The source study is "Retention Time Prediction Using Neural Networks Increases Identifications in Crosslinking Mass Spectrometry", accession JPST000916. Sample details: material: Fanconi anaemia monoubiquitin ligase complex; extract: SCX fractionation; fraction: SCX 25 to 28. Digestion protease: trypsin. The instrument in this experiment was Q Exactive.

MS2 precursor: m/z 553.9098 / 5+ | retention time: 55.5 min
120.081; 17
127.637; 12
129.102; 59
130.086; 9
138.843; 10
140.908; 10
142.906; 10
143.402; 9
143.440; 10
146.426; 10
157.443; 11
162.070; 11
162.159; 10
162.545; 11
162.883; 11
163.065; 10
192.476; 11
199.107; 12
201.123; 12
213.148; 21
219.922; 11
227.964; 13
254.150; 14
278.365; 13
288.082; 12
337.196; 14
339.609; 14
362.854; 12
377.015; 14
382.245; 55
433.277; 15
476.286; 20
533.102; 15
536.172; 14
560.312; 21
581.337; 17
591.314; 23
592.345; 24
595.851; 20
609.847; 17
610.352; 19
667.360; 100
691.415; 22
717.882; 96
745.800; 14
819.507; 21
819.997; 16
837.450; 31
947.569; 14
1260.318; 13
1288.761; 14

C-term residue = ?
K (lysine).

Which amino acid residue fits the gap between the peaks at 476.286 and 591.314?
Gap 115.028: aspartate (D), residue mass 115.027.

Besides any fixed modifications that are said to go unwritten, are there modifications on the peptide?
No modifications to list.

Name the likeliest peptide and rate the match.
* SKIFDFVKPGVITGDDVQKVFQVAK - 99%

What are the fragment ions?
imm(F) (120.081) | y1-H2O (129.102) | y1-NH3 (130.086) | b2-NH3 (199.107) | y2-NH3 (201.123) | int(PGV) (254.150) | int(GDD) (288.082) | int(VKPG) (382.245) | b4 (476.286) | b10++ (560.312) | y10++ (581.337) | b5 (591.314) | y5 (592.345) | b11++ (609.847) | b11++ isotope (610.352) | y12++ (667.360) | y6 (691.415) | y13++ (717.882) | y7 (819.507) | b7 (837.450) | y8 (947.569)

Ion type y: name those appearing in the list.
y5, y6, y7, y8, y10, y12 and y13.

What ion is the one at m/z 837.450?
The ion observed at m/z 837.450 is b7. It represents the first 7 residues (SKIFDFV), charge 1+.

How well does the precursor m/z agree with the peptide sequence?
The expected m/z is 553.9105, making the error -1.3 ppm.